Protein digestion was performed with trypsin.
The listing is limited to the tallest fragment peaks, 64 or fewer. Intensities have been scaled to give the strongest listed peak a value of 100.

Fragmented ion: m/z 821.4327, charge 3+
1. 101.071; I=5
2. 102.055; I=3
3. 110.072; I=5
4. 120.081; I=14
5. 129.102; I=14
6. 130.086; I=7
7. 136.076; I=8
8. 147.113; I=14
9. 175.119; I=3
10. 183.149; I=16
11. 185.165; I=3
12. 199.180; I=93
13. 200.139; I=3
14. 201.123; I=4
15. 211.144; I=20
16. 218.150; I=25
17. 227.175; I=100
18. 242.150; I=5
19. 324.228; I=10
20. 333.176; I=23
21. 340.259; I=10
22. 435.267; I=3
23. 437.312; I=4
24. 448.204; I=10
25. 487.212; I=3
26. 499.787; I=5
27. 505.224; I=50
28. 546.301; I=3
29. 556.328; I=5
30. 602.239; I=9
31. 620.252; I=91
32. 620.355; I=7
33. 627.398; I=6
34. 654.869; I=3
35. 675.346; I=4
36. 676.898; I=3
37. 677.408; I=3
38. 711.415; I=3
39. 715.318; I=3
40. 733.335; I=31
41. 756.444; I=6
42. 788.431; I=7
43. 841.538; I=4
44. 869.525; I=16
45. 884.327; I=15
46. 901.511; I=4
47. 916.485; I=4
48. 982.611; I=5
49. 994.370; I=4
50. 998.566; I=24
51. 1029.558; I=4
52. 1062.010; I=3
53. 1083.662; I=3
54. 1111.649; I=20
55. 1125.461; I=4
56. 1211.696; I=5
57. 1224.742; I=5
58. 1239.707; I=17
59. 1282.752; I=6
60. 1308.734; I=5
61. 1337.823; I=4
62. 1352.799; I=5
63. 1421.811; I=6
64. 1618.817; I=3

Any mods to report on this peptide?
Yes: trioxidation on C14.

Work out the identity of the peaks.
immonium Q 101.071, immonium E 102.055, immonium F 120.081, y(1)-H2O+ 129.102, y(1)-NH3+ 130.086, y(1)+ 147.113, int(LP-CO) 183.149, a(2)+ 199.180, y(2)-H2O+ 200.139, y(2)-NH3+ 201.123, int(LP) 211.144, y(2)+ 218.150, b(2)+ 227.175, int(LQ) 242.150, int(ILP) 324.228, y(3)+ 333.176, b(3)+ 340.259, b(4)+ 437.312, y(4)+ 448.204, y(5)-H2O+ 487.212, y(5)+ 505.224, int(IFRE) 546.301, y(6)-H2O+ 602.239, y(6)+ 620.252, int(PLIFR) 627.398, y(7)-H2O+ 715.318, y(7)+ 733.335, int(PLIFRE) 756.444, y(8)+ 884.327, y(9)-H2O+ 994.370, y(18)++ 1062.010, y(10)+ 1125.461, b(11)+ 1337.823

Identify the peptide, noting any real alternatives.
#1 LILPLIFRELELQC(+47.98)LDGDDAK (0.90)

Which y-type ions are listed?
y1, y2, y3, y4, y5, y6, y7, y8, y10 and y18.

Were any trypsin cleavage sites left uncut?
1, C-terminal to R8.